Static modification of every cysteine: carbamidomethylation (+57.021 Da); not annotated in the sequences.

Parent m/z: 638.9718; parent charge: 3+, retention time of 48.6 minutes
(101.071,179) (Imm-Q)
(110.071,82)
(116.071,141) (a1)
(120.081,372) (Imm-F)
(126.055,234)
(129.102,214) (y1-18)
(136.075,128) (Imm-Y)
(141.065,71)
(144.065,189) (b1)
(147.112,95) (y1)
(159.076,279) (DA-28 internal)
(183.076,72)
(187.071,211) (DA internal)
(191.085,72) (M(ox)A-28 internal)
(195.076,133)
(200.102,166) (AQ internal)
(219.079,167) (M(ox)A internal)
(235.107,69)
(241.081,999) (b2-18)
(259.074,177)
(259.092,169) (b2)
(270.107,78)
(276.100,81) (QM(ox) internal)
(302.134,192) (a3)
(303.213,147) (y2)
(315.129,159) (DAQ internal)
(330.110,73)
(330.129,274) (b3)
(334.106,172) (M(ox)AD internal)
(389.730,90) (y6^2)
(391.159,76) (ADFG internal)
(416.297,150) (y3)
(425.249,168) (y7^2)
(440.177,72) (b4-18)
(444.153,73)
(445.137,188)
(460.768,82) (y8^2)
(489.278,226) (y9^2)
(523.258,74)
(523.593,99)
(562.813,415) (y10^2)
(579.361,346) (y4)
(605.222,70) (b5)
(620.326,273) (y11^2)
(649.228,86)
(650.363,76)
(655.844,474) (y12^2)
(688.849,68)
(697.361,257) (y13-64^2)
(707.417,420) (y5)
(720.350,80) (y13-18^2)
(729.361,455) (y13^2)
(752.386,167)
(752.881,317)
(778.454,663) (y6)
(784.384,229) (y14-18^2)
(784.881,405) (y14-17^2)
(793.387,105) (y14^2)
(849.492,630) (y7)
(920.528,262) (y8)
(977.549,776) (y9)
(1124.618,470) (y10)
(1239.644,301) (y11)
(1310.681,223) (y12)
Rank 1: (ac)-TDAQM(ox)ADFGAAAQYLRK (prob. 99%)
Chemical formula: C82H127N23O28S; Error: -0.3 ppm; Source protein: Myosin-6 (MYH6, P13533); Organism: Homo sapiens; Precursor neutral mass: 1913.894 Da

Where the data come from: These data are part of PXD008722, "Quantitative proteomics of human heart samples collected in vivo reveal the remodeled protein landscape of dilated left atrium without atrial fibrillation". The sample was sourced from Homo sapiens. Sample conditions: material: right atrium biopsy; clinical group: mitral valve regurgitation; fraction: 11. Proteolytic enzyme: trypsin. Fragment spectra were generated by HCD and measured on Q Exactive.